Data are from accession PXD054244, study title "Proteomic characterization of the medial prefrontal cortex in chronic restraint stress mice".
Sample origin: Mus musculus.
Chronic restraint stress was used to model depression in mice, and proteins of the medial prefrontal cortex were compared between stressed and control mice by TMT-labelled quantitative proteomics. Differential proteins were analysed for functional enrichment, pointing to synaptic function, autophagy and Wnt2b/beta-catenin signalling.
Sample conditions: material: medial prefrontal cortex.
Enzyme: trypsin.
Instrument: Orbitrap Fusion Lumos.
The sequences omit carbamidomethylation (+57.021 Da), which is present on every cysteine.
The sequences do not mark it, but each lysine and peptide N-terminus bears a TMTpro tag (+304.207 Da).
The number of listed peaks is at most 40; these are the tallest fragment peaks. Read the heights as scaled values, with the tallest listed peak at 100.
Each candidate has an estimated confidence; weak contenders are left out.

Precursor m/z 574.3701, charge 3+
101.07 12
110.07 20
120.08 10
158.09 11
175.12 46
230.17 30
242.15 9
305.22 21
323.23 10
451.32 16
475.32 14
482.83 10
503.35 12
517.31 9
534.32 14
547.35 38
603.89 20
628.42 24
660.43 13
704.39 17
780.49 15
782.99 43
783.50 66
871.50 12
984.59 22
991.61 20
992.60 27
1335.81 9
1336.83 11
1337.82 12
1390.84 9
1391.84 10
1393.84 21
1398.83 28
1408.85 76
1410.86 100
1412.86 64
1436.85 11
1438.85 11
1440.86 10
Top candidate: KLNEILQVR, 0.99
Mods: only the fixed ones
Formula: C65[13C]14H139N17[15N]4O20
Calculated monoisotopic mass: 1720.0856 Da
Mass error: +1.6 ppm
Explained intensity: 25%
Bond coverage: 7 of 8
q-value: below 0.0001
From protein: Eukaryotic translation initiation factor 3 subunit C (Eif3c, Q8R1B4)
Residues: 330-338
Organism: Mus musculus
Order taken from the database: Q7-V8
Assigned peaks:
| m/z | ion |
|---|---|
| 101.07 | imm(Q) |
| 158.09 | y1-NH3 |
| 175.12 | y1 |
| 305.22 | cleaved tag |
| 482.83 | b3(2+) |
| 547.35 | b4(2+) |
| 603.89 | b5(2+) |
| 628.42 | y5 |
| 660.43 | b6(2+) |
| 871.50 | y7 |
| 984.59 | y8 |